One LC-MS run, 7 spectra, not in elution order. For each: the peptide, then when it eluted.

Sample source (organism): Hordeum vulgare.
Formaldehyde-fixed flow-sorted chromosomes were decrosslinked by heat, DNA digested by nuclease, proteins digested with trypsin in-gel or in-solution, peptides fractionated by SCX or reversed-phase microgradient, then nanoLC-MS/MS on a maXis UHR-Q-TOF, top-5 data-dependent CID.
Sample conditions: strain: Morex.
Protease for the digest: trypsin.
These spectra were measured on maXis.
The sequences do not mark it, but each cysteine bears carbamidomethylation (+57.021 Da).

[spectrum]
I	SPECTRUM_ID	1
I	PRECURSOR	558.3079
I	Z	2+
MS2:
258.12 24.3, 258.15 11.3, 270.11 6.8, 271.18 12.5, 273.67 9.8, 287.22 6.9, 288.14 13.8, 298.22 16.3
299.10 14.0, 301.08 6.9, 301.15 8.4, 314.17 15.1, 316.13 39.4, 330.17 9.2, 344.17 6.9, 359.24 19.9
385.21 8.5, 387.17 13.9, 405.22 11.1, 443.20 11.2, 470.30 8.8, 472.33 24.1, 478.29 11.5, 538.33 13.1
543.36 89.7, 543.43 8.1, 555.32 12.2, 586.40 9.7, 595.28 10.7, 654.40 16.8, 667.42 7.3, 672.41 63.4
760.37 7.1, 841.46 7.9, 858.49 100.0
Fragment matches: 359.24 y3 | 472.33 y4 | 543.36 y5 | 672.41 y6 | 858.49 y7 | 258.12 b2 | 654.40 y6-H2O | 841.46 y7-NH3 | 298.22 int. ALL | 314.17 int. EAL | 316.13 int. WE
Ranking:
1. AWWEALLAR [0.99]
RT (min): 60.1

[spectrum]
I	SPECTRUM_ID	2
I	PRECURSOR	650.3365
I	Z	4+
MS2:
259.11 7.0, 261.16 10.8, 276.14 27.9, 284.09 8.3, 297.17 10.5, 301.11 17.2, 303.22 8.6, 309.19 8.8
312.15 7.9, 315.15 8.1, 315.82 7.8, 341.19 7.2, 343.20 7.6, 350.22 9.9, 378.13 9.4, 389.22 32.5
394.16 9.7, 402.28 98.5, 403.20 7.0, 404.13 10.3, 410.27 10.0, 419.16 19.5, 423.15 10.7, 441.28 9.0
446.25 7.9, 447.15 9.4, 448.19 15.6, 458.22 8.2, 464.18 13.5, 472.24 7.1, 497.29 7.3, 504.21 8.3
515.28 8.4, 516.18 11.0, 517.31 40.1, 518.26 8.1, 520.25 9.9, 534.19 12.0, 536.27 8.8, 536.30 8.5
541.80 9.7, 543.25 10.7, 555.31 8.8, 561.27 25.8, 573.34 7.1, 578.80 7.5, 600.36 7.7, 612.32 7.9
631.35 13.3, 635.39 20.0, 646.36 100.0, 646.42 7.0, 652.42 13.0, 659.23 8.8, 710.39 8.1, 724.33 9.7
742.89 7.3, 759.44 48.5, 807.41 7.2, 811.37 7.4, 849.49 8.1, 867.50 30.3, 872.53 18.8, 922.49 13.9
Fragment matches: 303.22 y2 | 402.28 y3 | 517.31 y4 | 646.36 y5 | 759.44 y6 | 872.53 y7 | 536.30 y9++ | 600.36 y10++ | 261.16 b2 | 389.22 b3 | 446.25 b4 | 561.27 b5 | 724.33 b6 | 811.37 b7 | 543.25 b5-H2O | 276.14 int. FQ | 301.11 int. QGD | 423.15 int. GDYS | 464.18 int. QGDY
Ranking:
1. IFQGDYSSGETVDKAQLIEDVRK [0.99]
RT (min): 39.1

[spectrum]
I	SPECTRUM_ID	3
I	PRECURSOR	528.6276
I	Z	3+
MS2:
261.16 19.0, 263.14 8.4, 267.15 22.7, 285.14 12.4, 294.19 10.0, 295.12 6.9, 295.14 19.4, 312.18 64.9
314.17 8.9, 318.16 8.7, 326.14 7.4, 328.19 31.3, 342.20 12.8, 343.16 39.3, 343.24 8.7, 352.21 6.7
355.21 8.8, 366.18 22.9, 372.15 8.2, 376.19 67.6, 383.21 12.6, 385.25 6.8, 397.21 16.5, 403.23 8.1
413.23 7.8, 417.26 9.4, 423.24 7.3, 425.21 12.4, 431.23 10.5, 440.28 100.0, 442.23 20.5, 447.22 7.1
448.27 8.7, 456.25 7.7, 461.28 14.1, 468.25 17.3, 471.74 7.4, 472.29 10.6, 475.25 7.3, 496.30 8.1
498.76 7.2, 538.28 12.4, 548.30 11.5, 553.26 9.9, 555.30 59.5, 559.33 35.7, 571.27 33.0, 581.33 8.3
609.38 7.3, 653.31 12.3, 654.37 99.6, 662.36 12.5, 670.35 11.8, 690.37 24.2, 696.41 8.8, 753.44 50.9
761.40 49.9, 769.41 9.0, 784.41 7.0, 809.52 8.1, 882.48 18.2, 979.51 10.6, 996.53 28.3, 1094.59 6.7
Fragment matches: 312.18 y2 | 440.28 y3 | 555.30 y4 | 654.37 y5 | 753.44 y6 | 882.48 y7 | 996.53 y8 | 548.30 y9++ | 662.36 y11++ | 261.16 b2 | 376.19 b3 | 538.28 y4-NH3 | 979.51 y8-NH3 | 328.19 int. DIV | 342.20 int. IDI | 343.16 int. VNE | 442.23 int. DIVN | 456.25 int. IVNE
Ranking:
1. FIDIVNEVVDKHR [0.99]
RT (min): 44.9

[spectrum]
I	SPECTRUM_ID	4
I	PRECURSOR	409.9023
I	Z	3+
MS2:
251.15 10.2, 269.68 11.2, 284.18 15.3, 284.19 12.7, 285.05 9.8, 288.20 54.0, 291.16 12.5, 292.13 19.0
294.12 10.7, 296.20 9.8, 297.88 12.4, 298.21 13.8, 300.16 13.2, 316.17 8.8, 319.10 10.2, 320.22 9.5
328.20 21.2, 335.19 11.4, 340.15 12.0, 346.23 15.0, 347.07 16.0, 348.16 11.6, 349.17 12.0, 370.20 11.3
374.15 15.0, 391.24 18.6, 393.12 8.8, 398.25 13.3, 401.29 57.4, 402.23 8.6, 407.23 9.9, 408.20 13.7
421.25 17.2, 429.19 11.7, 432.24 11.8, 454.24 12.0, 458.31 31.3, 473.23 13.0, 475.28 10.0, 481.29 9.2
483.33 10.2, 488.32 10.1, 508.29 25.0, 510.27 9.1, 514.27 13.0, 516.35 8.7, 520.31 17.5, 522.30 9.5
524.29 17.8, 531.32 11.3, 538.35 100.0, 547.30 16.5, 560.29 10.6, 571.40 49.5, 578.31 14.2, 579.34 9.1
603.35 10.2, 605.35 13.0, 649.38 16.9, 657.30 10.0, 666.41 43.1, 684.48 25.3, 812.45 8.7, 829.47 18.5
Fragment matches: 288.20 y2 | 401.29 y3 | 538.35 y4 | 269.68 y4++ | 666.41 y5 | 829.47 y6 | 300.16 b3 | 649.38 y5-NH3 | 812.45 y6-NH3
Ranking:
1. GIEVYQHLIR [0.99]
RT (min): 36.2

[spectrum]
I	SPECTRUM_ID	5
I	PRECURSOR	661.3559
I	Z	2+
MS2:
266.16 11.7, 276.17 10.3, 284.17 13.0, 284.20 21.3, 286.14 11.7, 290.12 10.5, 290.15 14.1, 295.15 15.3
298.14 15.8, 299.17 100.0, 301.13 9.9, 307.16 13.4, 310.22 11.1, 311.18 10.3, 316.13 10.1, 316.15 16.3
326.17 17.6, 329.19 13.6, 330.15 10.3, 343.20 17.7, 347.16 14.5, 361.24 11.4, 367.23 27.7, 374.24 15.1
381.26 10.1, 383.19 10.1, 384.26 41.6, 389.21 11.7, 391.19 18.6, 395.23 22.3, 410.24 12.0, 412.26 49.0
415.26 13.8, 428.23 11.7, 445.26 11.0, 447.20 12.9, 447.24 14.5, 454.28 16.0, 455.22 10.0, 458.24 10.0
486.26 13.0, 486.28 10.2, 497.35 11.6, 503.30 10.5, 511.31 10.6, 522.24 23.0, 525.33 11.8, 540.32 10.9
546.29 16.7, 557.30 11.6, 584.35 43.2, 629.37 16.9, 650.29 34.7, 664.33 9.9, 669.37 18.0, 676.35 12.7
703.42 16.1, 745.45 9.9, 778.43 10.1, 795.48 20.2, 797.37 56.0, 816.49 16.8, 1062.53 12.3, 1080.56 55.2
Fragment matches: 290.15 y2 | 391.19 y3 | 522.24 y4 | 650.29 y5 | 797.37 y6 | 1080.56 y9 | 299.17 b3 | 412.26 b4 | 525.33 b5 | 1062.53 y9-H2O | 395.23 b4-NH3 | 384.26 a4 | 284.20 int. GLI
Ranking:
1. LQGLIFQMTDR [0.99]
RT (min): 50.5

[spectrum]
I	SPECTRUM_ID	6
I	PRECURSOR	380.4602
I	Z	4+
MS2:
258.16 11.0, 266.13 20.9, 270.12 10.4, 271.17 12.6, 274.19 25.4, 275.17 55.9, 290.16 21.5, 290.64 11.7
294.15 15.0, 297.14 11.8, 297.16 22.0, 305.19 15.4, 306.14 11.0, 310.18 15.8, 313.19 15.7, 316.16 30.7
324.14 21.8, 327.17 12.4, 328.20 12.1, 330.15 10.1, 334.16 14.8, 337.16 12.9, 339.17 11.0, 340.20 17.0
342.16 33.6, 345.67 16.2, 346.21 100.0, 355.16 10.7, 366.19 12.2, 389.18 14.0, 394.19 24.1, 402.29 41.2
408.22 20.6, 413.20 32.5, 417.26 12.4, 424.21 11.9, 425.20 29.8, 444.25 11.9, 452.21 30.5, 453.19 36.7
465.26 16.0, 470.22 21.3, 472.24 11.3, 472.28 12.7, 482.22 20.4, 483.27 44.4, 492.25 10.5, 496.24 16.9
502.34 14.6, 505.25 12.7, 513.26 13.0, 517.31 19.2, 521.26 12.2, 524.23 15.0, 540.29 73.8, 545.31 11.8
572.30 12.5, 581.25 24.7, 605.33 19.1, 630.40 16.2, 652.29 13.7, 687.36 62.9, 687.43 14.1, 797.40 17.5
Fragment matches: 275.17 y3 | 346.21 y4 | 483.27 y5 | 540.29 y6 | 687.36 y7 | 408.22 y8++ | 605.33 b5 | 328.20 y4-H2O | 513.26 y10-H2O++ | 266.13 int. GHA | 342.16 int. FGH | 413.20 int. FGHA | 492.25 int. FKSE
Ranking:
1. LFKSEVQFGHAGAK [0.99]
RT (min): 18.7

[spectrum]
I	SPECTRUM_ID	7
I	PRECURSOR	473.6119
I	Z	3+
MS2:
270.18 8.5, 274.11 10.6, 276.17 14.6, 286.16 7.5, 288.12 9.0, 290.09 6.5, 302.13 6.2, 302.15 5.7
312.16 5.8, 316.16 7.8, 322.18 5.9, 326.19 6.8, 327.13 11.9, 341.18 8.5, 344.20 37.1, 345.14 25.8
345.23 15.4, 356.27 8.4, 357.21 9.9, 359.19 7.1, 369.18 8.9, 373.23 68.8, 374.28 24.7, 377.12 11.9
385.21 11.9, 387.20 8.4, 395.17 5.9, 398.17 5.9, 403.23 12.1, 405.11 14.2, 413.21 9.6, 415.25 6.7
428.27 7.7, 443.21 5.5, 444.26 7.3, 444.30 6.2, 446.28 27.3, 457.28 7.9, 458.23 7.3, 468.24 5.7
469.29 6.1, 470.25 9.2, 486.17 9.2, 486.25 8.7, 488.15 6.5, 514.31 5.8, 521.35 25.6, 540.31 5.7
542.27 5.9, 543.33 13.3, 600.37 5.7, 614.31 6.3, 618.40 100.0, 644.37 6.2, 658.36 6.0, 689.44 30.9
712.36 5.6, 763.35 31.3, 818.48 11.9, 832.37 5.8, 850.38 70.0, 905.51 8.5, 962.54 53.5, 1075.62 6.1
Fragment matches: 374.28 y3 | 521.35 y4 | 618.40 y5 | 689.44 y6 | 345.23 y6++ | 818.48 y7 | 905.51 y8 | 962.54 y9 | 1075.62 y10 | 344.20 b3 | 457.28 b4 | 514.31 b5 | 356.27 y3-H2O | 444.26 y8-H2O++ | 326.19 b3-H2O | 712.36 b7-H2O | 270.18 int. VIG | 274.11 int. GSE | 288.12 int. SEA | 345.14 int. GSEA | 357.21 int. VIGS | 373.23 int. PFK
Ranking:
1. MLVIGSEAPFKVK [0.99]
RT (min): 44.8